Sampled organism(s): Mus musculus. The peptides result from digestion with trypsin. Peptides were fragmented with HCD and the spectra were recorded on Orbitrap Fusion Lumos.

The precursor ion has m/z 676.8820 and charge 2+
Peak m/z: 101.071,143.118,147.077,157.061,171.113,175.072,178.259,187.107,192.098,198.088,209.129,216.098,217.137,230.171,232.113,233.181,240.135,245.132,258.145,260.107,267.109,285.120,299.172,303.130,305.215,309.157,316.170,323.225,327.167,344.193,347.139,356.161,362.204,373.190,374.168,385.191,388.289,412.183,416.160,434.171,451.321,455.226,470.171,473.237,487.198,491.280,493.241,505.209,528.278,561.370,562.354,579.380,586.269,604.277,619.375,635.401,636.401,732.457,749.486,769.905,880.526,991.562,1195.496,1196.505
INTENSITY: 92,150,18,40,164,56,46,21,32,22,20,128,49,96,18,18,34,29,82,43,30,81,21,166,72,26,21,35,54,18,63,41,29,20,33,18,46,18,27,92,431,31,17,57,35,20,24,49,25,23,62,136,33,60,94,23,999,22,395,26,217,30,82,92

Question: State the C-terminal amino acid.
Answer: Residue: lysine (K).

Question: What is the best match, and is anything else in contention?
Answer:
- AVSSQMIGQK[TMTpro], probability 99%

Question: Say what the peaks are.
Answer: 101.071 -> Imm-Q, 143.118 -> a(2), 147.077 -> int SS-28, 157.061 -> int SS-18, 171.113 -> b(2), 175.072 -> int SS, 187.107 -> int VS, 198.088 -> int SQ-18, 216.098 -> int SQ, 217.137 -> int MI-28, 232.113 -> int QM-28, 240.135 -> b(3)-18, 245.132 -> int MI, 258.145 -> b(3), 260.107 -> int QM, 285.120 -> int SSQ-18, 299.172 -> int IGQ, 303.130 -> int SSQ, 305.215 -> whole tag, 327.167 -> b(4)-18, 347.139 -> int SQM, 373.190 -> int QMI, 434.171 -> int SSQM, 451.321 -> y(1), 455.226 -> b(5)-18, 473.237 -> b(5), 561.370 -> y(2)-18, 562.354 -> y(2)-17, 579.380 -> y(2), 586.269 -> b(6)-18, 604.277 -> b(6), 619.375 -> y(3)-17, 636.401 -> y(3), 732.457 -> y(4)-17, 749.486 -> y(4), 880.526 -> y(5), 991.562 -> y(6)-17

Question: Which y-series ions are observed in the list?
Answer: y1, y2, y3, y4 and y5.

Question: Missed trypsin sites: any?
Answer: None were missed.

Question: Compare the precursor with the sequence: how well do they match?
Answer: Theoretical m/z 676.8800; mass error +3.0 ppm.

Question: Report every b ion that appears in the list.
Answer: b2, b3, b5 and b6.